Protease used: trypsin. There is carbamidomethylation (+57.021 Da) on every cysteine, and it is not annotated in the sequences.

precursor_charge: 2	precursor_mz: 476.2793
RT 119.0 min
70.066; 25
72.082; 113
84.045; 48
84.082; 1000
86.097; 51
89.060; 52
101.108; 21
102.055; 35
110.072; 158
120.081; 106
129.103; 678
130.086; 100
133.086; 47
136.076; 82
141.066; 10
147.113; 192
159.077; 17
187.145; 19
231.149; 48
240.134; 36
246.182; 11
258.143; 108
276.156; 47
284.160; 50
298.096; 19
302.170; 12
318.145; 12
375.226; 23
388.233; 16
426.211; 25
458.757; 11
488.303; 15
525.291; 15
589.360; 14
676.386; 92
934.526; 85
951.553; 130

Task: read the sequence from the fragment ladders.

The 2+ precursor ion, m/z 476.2793, has neutral mass 950.544 Da.

y fragments, read from the C-terminus, starting with one water and one proton (19.018):
y1 147.113: +128.095 = K
y2 276.156: +129.043 = E
y3 375.226: +99.070 = V
y4 488.303: +113.077 = L/I
y5 589.360: +101.057 = T
y6 676.386: +87.026 = S
Last y ion to MH+: 275.17 = a gap consistent with F + K

That gives {275.17}STLVEK; these steps do not settle the rest. L stands for leucine or isoleucine, which have the same mass.

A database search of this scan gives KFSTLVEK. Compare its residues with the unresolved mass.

275.17: KF, 275.163 by calculation
Whole peptide: calculated 950.544 Da, measured 950.544.

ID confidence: confident
Ions assigned: 84.08 [K-NH3 immonium]; 129.10 [y1-H2O]; 147.11 [y1]; 951.55 [precursor]; 72.08 [V immonium]; 258.14 [y2-H2O]; 120.08 [F immonium]; 130.09 [y1-NH3]; 676.39 [y6]; 86.10 [L/I immonium]; 284.16 [internal STL-H2O]; 84.05 [E-H2O immonium]; 276.16 [y2]; 102.06 [E immonium]; 375.23 [y3]; 101.11 [a1]; 488.30 [y4]; 589.36 [y5]; 302.17 [internal STL]